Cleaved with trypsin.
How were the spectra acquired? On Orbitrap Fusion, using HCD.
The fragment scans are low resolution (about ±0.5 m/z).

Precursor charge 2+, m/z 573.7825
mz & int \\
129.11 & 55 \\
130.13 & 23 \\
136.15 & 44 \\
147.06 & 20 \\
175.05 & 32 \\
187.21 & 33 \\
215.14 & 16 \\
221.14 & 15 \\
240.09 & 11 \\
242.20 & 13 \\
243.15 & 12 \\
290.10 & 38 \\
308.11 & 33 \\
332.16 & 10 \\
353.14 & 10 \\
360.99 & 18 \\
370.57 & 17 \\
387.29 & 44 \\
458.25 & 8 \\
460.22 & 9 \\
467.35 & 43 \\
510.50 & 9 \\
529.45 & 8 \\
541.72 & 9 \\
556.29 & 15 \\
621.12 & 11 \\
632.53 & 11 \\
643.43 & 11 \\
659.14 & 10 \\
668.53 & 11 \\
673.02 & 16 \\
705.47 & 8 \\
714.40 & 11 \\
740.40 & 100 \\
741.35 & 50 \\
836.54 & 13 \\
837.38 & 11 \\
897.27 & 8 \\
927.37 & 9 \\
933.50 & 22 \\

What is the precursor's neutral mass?
From (m/z − 1.00728) × 2 we get 1145.550 Da.

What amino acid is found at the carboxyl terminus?
R (arginine).

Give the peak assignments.
175.05 = y1 +R, 556.29 = y4 +FYA, 643.43 = y5 +S, 740.40 = y6 +P, 221.14 = b2 +YG, 308.11 = b3 +S, 290.10 = b3-H2O, 741.35 = y6 13C

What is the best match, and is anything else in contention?
YGSVPSFYAR, 99%

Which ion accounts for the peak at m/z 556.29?
Identity of m/z 556.29: y4 - the last 4 residues (FYAR), charge 1+.

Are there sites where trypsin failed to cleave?
Missed sites: 0.

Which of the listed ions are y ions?
y1, y4, y5 and y6.